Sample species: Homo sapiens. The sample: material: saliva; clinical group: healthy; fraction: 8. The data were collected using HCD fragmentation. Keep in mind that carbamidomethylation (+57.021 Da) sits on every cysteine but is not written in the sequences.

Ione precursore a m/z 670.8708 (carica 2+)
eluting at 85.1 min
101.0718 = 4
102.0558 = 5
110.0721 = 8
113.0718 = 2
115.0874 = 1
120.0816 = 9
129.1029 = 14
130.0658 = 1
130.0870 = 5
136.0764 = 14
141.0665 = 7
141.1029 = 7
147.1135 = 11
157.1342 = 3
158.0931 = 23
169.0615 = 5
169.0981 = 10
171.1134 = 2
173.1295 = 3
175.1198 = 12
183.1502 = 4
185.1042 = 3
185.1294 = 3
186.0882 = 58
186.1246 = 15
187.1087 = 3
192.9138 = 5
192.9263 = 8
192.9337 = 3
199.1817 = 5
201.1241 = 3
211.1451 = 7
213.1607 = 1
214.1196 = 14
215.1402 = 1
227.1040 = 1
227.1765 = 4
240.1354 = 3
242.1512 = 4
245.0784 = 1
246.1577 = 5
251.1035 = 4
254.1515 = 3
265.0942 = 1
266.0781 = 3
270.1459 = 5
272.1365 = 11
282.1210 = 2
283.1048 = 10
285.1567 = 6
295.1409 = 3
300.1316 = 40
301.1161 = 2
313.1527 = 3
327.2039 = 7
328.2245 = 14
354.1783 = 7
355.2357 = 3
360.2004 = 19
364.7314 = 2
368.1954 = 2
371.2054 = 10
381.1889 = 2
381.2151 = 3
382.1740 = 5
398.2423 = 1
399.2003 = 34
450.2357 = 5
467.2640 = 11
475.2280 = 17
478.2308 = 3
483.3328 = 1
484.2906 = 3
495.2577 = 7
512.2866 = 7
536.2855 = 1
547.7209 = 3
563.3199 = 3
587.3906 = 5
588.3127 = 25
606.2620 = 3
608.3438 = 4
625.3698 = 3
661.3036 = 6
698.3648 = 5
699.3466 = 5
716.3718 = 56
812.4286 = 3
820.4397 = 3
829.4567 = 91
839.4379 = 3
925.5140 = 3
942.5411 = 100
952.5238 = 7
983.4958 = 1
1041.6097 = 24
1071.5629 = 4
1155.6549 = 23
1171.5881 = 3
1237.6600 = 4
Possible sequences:
- NANVLLQIDNAR 70%
- NANVILQIDNAR 25%
The I/L forms fit the peaks equally well.
Labelled peaks (top candidate): 942.5411 = y8, 829.4567 = y7, 186.0882 = b2, 716.3718 = y6, 300.1316 = b3, 399.2003 = b4, 588.3127 = y5, 1041.6097 = y9, 1155.6549 = y10, 158.0931 = a2, 360.2004 = y3, 475.2280 = y4, 186.1246 = int NV-CO, 214.1196 = int NV, 175.1198 = y1, 272.1365 = a3, 283.1048 = b3-NH3, 371.2054 = a4, 512.2866 = b5, 495.2577 = b5-NH3, 327.2039 = int NVL, 285.1567 = int ANV, 699.3466 = y6-NH3, 169.0615 = b2-NH3, 199.1817 = int LL-CO, 382.1740 = b4-NH3, 698.3648 = y6-H2O, 246.1577 = y2, 101.0718 = imm(Q), 227.1765 = int LL, 242.1512 = int LQ, 608.3438 = b6-NH3, 925.5140 = y8-NH3, 625.3698 = b6, 812.4286 = y7-NH3, 484.2906 = a5, 355.2357 = int LLQ, 282.1210 = b3-H2O, 381.1889 = b4-H2O, 301.1161 = int DNA, 213.1607 = int VL, 398.2423 = int ANVL